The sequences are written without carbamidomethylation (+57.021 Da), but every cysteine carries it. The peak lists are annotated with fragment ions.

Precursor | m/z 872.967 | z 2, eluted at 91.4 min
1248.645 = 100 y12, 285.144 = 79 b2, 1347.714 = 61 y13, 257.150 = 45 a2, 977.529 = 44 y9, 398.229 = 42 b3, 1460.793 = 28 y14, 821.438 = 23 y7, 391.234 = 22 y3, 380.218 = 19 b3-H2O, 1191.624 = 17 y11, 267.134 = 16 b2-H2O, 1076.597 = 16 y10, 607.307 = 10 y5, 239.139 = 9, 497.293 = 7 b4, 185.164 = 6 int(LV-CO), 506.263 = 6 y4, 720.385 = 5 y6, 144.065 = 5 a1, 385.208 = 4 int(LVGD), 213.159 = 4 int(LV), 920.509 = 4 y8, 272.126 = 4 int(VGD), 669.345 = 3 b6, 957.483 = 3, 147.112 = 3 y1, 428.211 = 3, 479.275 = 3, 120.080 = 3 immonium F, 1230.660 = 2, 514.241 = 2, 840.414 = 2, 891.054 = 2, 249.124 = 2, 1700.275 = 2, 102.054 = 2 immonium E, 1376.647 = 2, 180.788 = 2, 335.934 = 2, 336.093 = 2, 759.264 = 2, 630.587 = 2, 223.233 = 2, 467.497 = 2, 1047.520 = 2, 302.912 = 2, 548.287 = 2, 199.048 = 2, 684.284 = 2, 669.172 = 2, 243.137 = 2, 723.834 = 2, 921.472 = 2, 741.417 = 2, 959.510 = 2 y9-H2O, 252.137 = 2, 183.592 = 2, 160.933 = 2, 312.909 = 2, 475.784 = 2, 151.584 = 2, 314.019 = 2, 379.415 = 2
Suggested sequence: [Acetyl]-EILVGDVGVTITDPFK
Probability: 0.99
Modified residues: acetylation on the N-terminus
Share of listed intensity explained: 88%
Precursor neutral mass: 1743.919 Da

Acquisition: Organism of origin: Homo sapiens. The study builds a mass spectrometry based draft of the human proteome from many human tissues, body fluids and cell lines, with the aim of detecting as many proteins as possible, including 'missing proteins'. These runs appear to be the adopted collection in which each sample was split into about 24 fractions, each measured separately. Digestion of the proteins employed trypsin. Fragmented using HCD.